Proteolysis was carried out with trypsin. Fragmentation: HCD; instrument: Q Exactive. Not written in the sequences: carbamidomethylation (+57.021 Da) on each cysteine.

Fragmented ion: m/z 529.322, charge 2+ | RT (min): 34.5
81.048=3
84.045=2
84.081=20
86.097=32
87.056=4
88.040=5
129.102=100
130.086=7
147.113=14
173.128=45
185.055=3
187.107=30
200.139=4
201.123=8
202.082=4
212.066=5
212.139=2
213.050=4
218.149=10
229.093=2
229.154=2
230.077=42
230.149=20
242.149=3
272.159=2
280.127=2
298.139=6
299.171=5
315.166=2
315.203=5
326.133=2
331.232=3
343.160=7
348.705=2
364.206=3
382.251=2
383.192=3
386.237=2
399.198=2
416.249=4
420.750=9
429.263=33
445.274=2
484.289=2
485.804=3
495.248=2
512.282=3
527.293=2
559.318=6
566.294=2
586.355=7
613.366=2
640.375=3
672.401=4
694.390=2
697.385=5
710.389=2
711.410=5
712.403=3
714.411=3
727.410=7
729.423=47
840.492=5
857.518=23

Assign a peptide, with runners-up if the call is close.
SLKGLNNLAK
Confidence: 99%
Competing matches: none found

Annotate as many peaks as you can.
imm(K-17) at 84.08 | imm(L/I) at 86.10 | imm(N) at 87.06 | y1-18 at 129.10 | y1-17 at 130.09 | y1 at 147.11 | a2 at 173.13 | y2-18 at 200.14 | b2 at 201.12 | y2 at 218.15 | NN internal at 229.09 | NLA internal at 299.17 | y3 at 331.23 | b7(2+) at 364.21 | b4 at 386.24 | GLNN internal at 399.20 | b8(2+) at 420.75 | y8(2+) at 429.26 | y4 at 445.27 | y9(2+) at 485.80 | y5 at 559.32 | b6 at 613.37 | y6 at 672.40 | b7-17 at 710.39 | y7-17 at 712.40 | b7 at 727.41 | y7 at 729.42 | b8 at 840.49 | y8 at 857.52

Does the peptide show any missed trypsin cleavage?
1, after K3.

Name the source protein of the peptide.
Decorin (DCN, P07585), residues 240 to 249.